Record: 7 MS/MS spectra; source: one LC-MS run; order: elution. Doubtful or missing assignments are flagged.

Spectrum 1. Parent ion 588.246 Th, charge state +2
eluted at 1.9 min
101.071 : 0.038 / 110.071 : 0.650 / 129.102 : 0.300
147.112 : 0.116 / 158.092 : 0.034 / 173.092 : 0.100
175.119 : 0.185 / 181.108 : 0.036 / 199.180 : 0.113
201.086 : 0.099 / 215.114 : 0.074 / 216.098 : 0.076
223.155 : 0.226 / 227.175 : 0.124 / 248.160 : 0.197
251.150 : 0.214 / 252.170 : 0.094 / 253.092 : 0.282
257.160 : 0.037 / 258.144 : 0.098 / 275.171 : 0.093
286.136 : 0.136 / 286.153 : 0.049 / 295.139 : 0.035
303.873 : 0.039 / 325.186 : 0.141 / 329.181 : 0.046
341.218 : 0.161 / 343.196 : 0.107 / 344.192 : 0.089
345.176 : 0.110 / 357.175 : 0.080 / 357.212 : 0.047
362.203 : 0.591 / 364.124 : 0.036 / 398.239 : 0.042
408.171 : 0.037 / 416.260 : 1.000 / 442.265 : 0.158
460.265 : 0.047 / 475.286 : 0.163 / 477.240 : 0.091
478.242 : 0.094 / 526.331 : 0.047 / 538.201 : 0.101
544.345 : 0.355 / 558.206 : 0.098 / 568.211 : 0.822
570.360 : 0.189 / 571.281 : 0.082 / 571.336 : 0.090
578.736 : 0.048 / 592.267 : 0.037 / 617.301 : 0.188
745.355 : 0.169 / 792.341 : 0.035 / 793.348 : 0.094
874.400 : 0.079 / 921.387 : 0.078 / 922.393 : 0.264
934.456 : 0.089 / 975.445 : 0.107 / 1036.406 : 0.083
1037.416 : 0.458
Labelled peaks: 175.119 [y(1) +R], 477.240 [y(5)], 592.267 [y(6) +D], 792.341 [y(8) +AE], 921.387 [y(9) +E], 1036.406 [y(10) +D], 253.092 [b(2) +HD], 158.092 [y(1)-17], 215.114 [y(2)-17], 364.124 [b(3)-18], 110.071 [imm(H)], 793.348 [y(8)+i], 922.393 [y(9)+i], 1037.416 [y(10)+i]
Best hit: HDEAEDASSGR with an M+2 precursor [90%]
Explained intensity: 24% | Measured neutral mass: 1174.477 Da (M+2 peak) | Order taken from the database: A4-E5, A7-G10

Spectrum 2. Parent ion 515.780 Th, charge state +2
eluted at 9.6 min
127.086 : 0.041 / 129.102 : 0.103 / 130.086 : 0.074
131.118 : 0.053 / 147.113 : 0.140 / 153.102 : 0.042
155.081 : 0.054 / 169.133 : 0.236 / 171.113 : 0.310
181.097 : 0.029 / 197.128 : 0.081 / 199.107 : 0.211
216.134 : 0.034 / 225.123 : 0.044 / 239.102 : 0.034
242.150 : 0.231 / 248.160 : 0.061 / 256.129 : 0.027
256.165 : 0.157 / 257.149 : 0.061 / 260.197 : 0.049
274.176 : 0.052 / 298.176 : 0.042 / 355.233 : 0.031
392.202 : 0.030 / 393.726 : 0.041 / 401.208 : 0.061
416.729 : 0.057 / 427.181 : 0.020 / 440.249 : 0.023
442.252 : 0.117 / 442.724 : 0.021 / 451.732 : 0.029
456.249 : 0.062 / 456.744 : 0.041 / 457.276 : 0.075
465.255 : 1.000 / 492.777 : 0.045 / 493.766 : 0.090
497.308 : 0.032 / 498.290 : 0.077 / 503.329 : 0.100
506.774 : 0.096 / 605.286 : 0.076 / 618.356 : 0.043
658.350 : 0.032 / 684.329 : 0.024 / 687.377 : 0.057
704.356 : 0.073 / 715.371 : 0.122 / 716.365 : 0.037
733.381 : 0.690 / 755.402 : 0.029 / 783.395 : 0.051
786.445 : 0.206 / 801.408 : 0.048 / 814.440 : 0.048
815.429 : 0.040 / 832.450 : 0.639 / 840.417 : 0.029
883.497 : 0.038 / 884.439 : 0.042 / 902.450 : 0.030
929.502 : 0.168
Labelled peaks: 147.113 [y(1) +K], 248.160 [y(2) +T], 503.329 [y(4) +RV], 618.356 [y(5) +D], 733.381 [y(6) +S(fo)], 832.450 [y(7) +V], 416.729 [y(7)(2+)], 929.502 [y(8) +P], 465.255 [y(8)(2+)], 199.107 [b(2) +TP], 298.176 [b(3) +V], 684.329 [b(6) +S(fo)DR], 783.395 [b(7) +V], 392.202 [b(7)(2+)], 884.439 [b(8) +T], 442.724 [b(8)(2+)], 129.102 [y(1)-18], 130.086 [y(1)-17], 715.371 [y(6)-18], 814.440 [y(7)-18], 815.429 [y(7)-17], 456.249 [y(8)-18(2+)], 456.744 [y(8)-17(2+)], 181.097 [b(2)-18], 171.113 [a(2)], 755.402 [a(7)], 506.774 [p-18(2+)], 169.133 [int PV-28], 197.128 [int PV], 427.181 [int PVS(fo)D]
Best hit: TPVS(fo)DRVTK [90%]
Explained intensity: 68% | Measured neutral mass: 1029.545 Da | Order taken from the database: none

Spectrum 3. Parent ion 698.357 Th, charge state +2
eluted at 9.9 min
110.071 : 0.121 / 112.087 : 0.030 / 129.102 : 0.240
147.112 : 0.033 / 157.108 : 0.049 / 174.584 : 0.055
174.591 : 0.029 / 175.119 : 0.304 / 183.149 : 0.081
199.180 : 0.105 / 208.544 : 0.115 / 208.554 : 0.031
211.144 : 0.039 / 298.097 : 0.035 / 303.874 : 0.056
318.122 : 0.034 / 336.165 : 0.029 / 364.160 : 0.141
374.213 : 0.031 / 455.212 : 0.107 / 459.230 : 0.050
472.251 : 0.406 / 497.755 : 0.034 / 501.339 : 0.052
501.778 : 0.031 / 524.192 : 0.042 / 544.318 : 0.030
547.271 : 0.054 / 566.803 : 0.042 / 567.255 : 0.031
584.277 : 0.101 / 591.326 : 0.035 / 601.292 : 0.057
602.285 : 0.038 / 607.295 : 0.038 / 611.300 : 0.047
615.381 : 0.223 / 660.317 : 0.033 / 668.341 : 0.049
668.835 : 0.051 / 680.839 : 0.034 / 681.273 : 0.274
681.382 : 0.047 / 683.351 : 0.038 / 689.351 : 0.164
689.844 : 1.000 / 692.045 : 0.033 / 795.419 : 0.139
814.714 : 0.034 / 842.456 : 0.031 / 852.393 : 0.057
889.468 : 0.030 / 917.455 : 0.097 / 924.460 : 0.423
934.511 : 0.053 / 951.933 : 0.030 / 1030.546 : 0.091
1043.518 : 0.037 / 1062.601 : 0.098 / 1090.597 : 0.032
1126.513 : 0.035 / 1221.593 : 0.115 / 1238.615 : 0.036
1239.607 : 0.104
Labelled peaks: 175.119 [y(1) +R], 374.213 [y(3) +AQ], 544.318 [y(5) +GI], 681.382 [y(6) +H], 795.419 [y(7) +N], 924.460 [y(8) +E], 1126.513 [y(10) +SN(deam)], 1239.607 [y(11) +L], 472.251 [b(4)], 601.292 [b(5) +E], 852.393 [b(7) +NH], 455.212 [b(8)(2+) +G], 547.271 [b(10)(2+) +IA], 1221.593 [b(11) +Q], 611.300 [b(11)(2+)], 157.108 [y(1)-18], 689.351 [p-18(2+)], 689.844 [p-17(2+)], 110.071 [imm(H)], 112.087 [imm(R-17)]
Best hit: RLSN(deam)ENHGIAQR [99%]
Explained intensity: 54% | Measured neutral mass: 1394.699 Da | Order taken from the database: S3-N4

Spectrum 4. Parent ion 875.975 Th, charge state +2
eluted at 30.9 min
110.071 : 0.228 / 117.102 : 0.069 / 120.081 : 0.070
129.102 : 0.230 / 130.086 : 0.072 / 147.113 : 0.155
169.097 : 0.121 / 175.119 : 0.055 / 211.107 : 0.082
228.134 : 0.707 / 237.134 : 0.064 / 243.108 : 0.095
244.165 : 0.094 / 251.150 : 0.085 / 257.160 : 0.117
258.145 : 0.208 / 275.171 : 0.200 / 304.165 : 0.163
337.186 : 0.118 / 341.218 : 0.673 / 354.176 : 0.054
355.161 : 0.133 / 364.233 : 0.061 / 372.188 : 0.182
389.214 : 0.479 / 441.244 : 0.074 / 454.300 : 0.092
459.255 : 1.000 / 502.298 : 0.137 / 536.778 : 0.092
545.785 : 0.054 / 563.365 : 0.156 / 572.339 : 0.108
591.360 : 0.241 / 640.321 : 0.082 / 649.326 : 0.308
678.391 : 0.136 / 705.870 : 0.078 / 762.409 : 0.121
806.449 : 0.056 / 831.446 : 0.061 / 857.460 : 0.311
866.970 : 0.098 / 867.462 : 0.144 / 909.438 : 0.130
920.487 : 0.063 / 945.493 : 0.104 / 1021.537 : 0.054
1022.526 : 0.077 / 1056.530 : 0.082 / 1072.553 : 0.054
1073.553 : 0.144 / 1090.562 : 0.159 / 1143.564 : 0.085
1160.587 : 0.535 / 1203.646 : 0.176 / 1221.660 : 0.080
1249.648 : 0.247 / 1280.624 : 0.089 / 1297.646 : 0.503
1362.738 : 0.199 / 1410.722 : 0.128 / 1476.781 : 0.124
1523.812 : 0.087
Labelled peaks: 147.113 [y(1) +K], 275.171 [y(2) +Q], 389.214 [y(3) +N], 502.298 [y(4) +I], 831.446 [y(7) +TS(fo)L], 945.493 [y(8) +N], 1073.553 [y(9) +Q], 1160.587 [y(10) +S], 1297.646 [y(11) +H], 649.326 [y(11)(2+)], 1410.722 [y(12) +L], 705.870 [y(12)(2+)], 1523.812 [y(13) +L], 762.409 [y(13)(2+)], 228.134 [b(2) +VQ], 341.218 [b(3) +L], 454.300 [b(4) +L], 591.360 [b(5) +H], 678.391 [b(6) +S], 806.449 [b(7) +Q], 920.487 [b(8) +N], 1021.537 [b(9) +T], 1249.648 [b(11) +S(fo)L], 1362.738 [b(12) +I], 1476.781 [b(13) +N], 129.102 [y(1)-18], 130.086 [y(1)-17], 257.160 [y(2)-18], 258.145 [y(2)-17], 372.188 [y(3)-17], 1056.530 [y(9)-17], 1143.564 [y(10)-17], 1280.624 [y(11)-17], 640.321 [y(11)-18(2+)], 211.107 [b(2)-17], 563.365 [a(5)], 1221.660 [a(11)], 866.970 [p-18(2+)], 867.462 [p-17(2+)], 243.108 [int QN], 251.150 [int LH], 364.233 [int LLH], 110.071 [imm(H)]
Best hit: VQLLHSQNTS(fo)LINQK [80%]
Measured neutral mass: 1749.935 Da

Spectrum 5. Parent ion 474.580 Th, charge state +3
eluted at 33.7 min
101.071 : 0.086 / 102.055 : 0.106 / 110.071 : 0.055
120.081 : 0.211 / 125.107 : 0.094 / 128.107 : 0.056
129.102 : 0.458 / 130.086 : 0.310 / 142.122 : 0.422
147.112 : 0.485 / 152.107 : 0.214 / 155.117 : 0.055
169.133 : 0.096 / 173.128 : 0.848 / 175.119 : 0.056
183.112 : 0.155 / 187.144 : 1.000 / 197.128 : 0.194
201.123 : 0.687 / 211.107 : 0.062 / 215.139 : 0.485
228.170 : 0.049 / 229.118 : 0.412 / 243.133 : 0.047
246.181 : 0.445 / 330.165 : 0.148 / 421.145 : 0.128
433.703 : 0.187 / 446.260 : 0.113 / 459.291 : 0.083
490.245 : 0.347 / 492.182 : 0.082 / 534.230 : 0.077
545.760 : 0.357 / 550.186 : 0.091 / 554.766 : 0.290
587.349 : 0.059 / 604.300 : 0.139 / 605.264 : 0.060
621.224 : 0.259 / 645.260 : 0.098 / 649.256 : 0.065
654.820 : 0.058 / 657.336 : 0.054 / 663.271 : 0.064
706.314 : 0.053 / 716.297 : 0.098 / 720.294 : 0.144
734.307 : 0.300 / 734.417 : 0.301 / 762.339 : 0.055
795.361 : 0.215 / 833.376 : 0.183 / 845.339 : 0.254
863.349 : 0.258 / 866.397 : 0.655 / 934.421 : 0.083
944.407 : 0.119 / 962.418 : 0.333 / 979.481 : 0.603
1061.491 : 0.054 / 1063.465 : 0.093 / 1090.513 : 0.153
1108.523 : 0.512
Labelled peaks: 147.112 [y(1) +K], 246.181 [y(2) +V], 446.260 [y(4) +AE], 795.361 [y(7) +D(-h2o)HD], 866.397 [y(8) +A], 433.703 [y(8)(2+)], 979.481 [y(9) +L], 490.245 [y(9)(2+)], 1108.523 [y(10) +E], 554.766 [y(10)(2+)], 604.300 [y(11)(2+) +V], 654.820 [y(12)(2+) +T], 215.139 [b(2) +LT], 129.102 [y(1)-18], 130.086 [y(1)-17], 228.170 [y(2)-18], 1090.513 [y(10)-18], 545.760 [y(10)-18(2+)], 197.128 [b(2)-18], 187.144 [a(2)], 173.128 [int TV-28], 183.112 [int TV-18], 201.123 [int TV], 211.107 [int VE-18], 229.118 [int VE], 243.133 [int EL], 330.165 [int TVE], 421.145 [int AD(-h2o)HD], 102.055 [imm(E)], 110.071 [imm(H)]
Best hit: LTVELAD(-h2o)HDAEVK [45%]; else LTVELADHD(-h2o)AEVK [45%]
Measured neutral mass: 1420.718 Da

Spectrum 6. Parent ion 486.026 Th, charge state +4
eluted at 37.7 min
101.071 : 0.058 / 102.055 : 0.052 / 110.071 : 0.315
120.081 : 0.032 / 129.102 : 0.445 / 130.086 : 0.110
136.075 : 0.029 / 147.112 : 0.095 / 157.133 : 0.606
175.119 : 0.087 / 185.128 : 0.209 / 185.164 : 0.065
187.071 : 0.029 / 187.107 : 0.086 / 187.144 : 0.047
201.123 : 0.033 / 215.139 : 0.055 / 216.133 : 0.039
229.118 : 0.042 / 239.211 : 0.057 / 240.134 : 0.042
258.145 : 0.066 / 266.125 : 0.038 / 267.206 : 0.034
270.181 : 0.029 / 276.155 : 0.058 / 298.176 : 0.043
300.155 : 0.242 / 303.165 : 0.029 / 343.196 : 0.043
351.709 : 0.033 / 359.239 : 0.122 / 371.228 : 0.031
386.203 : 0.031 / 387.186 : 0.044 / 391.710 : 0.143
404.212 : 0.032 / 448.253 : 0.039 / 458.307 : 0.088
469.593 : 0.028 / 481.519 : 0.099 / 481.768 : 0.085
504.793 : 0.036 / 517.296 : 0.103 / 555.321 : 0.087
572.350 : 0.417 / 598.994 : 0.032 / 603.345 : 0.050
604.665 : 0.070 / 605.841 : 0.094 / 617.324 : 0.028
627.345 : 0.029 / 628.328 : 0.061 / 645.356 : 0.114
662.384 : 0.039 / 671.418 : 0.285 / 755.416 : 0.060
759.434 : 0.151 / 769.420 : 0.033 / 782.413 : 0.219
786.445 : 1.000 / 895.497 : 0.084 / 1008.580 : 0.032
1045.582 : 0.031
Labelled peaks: 147.112 [y(1) +K], 276.155 [y(2) +E], 404.212 [y(3) +Q], 517.296 [y(4) +L], 645.356 [y(5) +Q], 782.413 [y(6) +H], 391.710 [y(6)(2+)], 895.497 [y(7) +I], 448.253 [y(7)(2+)], 1008.580 [y(8) +L], 504.793 [y(8)(2+)], 555.321 [y(9)(2+) +T], 605.841 [y(10)(2+) +T], 662.384 [y(11)(2+) +L], 755.416 [y(13)(2+) +GE], 604.665 [y(16)(3+) +SSK], 216.133 [b(2) +KS], 303.165 [b(3) +S], 617.324 [b(6) +KGE], 1045.582 [b(10)], 129.102 [y(1)-18], 130.086 [y(1)-17], 258.145 [y(2)-18], 386.203 [y(3)-18], 387.186 [y(3)-17], 627.345 [y(5)-18], 628.328 [y(5)-17], 481.519 [p-17(4+)], 300.155 [int GEL], 101.071 [imm(Q)], 102.055 [imm(E)], 110.071 [imm(H)], 481.768 [p-17(4+)+i]
Best hit: KSSKGELTTLIHQLQEK with an M+1 precursor [99%]
Explained intensity: 44% | Measured neutral mass: 1940.075 Da (M+1 peak) | Order taken from the database: G5-E6

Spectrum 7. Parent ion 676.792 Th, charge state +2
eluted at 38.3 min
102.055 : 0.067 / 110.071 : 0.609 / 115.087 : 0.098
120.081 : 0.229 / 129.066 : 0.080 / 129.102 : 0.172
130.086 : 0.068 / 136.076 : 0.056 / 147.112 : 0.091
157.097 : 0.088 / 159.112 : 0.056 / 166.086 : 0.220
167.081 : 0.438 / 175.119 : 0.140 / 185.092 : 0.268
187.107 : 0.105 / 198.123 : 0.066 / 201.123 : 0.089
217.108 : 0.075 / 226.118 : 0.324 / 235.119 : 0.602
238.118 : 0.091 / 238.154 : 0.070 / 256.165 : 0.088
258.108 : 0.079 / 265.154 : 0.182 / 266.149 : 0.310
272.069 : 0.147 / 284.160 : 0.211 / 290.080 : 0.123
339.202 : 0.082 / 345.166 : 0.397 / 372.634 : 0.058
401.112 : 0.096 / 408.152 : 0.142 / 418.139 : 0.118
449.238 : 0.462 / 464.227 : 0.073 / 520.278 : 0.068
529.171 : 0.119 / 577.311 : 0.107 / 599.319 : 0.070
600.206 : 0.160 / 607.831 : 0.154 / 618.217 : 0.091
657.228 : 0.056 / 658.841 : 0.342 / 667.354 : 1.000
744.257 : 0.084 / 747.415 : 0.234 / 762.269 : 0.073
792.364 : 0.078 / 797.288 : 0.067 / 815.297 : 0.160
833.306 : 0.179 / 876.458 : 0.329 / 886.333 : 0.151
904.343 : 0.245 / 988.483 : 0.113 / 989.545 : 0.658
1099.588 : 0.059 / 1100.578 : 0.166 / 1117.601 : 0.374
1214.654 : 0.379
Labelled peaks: 166.086 [y(1) +F], 265.154 [y(2) +V], 449.238 [y(4) +PS], 520.278 [y(5) +A], 290.080 [b(2) +EC(cam)], 618.217 [b(5) +EQA], 762.269 [b(7) +GS], 833.306 [b(8) +A], 904.343 [b(9) +A], 272.069 [b(2)-18], 401.112 [b(3)-18], 529.171 [b(4)-18], 600.206 [b(5)-18], 657.228 [b(6)-18], 744.257 [b(7)-18], 815.297 [b(8)-18], 886.333 [b(9)-18], 102.055 [a(1)], 266.149 [int PSV-18], 284.160 [int PSV], 418.139 [int C(cam)EQ], 120.081 [imm(F)]
Best hit: EC(cam)EQAGSAAPSVF [99%]
Explained intensity: 29% | Measured neutral mass: 1351.569 Da | Order taken from the database: E1-C2, E3-A5, G6-S7, P10-S11

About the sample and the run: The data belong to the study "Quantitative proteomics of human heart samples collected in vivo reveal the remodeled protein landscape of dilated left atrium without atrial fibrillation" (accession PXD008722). The material is from Homo sapiens. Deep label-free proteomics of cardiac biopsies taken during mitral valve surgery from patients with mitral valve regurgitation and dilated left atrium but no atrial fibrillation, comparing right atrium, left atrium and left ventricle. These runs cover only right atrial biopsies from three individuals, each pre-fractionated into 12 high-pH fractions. Conditions of this sample: material: right atrium biopsy; clinical group: mitral valve regurgitation; fraction: 3. The digesting enzyme was trypsin. How were the spectra acquired? On Q Exactive, using HCD.